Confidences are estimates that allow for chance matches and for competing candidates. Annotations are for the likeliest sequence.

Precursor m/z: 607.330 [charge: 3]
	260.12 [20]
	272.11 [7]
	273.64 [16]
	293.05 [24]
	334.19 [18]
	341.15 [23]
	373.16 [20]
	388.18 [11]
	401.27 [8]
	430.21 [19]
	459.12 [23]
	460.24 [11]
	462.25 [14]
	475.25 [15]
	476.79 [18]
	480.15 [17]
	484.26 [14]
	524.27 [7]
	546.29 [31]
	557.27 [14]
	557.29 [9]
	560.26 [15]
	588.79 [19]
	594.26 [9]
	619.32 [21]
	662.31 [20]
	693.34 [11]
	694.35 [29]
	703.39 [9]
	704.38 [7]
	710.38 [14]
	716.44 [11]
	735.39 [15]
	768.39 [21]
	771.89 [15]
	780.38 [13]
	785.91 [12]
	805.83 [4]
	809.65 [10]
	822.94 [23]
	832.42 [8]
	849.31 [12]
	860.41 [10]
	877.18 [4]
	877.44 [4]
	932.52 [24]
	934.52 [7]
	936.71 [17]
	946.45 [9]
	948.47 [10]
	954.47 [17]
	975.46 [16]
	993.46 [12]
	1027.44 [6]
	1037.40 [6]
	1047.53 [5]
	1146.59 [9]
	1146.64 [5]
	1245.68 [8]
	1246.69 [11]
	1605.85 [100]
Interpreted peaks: {"y6": 716.44, "y8 +SE": 932.52, "y9 +D": 1047.53, "y9^2": 524.27, "y10 +V": 1146.59, "y11 +V": 1245.68, "y15": 1605.85, "b6-18": 557.29, "y11+i": 1246.69}
Suggested sequence: TITSTAVVDSESNVLKR
Assignment confidence: probable, 90%
Calculated mass: 1818.9687 Da; Matched intensity: 20%; Organism: Flavobacterium johnsoniae

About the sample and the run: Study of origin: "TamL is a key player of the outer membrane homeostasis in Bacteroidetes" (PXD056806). The biological source of the sample is Flavobacterium johnsoniae. Protein cleavage by trypsin. The experiment used timsTOF Pro as its mass spectrometer.